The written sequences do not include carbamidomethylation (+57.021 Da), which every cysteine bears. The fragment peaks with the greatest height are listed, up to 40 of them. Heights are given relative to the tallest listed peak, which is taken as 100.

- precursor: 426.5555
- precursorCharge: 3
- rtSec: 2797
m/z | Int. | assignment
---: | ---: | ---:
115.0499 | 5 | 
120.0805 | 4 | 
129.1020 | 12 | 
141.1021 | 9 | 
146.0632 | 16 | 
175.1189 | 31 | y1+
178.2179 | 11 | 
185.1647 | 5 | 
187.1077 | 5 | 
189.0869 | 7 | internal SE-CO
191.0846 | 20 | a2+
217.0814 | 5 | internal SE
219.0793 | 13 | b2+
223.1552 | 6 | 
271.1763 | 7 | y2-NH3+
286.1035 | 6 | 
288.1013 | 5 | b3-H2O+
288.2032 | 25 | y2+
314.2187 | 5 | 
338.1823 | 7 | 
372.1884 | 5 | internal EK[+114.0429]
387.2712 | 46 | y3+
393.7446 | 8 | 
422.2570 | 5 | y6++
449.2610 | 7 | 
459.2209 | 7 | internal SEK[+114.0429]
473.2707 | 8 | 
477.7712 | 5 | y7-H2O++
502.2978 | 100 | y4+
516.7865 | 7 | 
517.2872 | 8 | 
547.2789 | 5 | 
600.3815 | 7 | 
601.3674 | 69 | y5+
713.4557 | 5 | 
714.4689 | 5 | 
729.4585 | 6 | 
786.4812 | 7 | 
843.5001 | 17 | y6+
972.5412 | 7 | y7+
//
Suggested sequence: MSSEK[+114.0429]VDVLR (99%)
PTMs: a diglycine remnant of ubiquitin on K5
Calculated monoisotopic mass: 1276.6445 Da
Cleavages seen: 8 of 9
Taxon: Homo sapiens
Order taken from the database: M1-S2

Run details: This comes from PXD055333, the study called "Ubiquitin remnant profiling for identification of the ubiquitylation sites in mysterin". Biological source: Homo sapiens. Sample details: strain: HEK293T; material: cells; genotype: mysterin RING finger mutant (H4014N) overexpression; extract: K-ε-GG ubiquitin remnant peptide enrichment. Digestion protease: trypsin. The instrument was Orbitrap Fusion Lumos, and the fragmentation method was HCD.